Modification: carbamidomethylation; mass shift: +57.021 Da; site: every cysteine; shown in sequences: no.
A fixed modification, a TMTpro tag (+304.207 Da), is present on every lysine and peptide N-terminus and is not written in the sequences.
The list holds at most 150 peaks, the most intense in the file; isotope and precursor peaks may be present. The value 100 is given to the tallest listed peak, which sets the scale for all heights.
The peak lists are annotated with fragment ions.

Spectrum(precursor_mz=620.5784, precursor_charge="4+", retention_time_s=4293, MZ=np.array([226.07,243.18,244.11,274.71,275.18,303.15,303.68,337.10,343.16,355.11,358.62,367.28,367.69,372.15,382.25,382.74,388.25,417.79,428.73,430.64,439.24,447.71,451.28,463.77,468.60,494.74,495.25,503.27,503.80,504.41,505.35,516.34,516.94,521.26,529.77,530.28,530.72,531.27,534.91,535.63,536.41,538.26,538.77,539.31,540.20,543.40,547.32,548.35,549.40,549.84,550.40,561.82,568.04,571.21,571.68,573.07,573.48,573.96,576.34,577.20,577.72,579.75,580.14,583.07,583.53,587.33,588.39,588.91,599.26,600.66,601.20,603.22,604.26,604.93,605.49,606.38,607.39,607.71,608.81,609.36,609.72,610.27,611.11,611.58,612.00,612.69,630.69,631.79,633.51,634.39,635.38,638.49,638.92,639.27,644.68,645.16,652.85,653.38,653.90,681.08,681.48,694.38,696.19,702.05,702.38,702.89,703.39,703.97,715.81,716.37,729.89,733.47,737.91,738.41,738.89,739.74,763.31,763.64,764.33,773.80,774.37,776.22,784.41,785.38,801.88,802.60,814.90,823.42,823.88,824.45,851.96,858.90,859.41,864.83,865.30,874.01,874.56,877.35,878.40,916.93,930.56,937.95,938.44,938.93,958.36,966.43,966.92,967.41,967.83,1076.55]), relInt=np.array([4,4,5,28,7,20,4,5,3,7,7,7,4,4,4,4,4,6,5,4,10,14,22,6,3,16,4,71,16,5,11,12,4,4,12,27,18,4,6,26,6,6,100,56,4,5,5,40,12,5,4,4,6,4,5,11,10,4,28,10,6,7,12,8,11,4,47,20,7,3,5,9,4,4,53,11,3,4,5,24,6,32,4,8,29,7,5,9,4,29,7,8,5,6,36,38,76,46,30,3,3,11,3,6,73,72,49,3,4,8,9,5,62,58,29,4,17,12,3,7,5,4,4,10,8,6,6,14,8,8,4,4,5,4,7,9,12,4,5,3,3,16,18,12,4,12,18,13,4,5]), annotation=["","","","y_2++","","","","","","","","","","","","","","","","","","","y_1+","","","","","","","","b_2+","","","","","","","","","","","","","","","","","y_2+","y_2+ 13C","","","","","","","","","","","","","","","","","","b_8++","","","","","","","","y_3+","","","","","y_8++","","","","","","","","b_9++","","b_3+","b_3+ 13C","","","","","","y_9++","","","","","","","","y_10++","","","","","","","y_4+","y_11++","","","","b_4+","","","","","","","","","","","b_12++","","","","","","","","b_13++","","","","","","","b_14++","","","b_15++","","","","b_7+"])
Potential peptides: {"SLEENQAVSFDVTQGPK with a sodium ion in place of a proton (+21.982 Da) (unlocalised)": 0.90}
Protein match: Cold shock protein CspD (KY5_4638c, A0A291QDS1)
Location: 41-57
Organism: Streptomyces formicae

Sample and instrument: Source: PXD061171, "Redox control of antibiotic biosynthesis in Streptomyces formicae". The sample was obtained from Streptomyces formicae. Sample conditions: material: whole-cell biomass; medium: SFM agar; time: 5 days growth. The protease here was trypsin. Instrument = Orbitrap Eclipse; fragmentation = CID. Fragment m/z values are accurate only to about 0.5.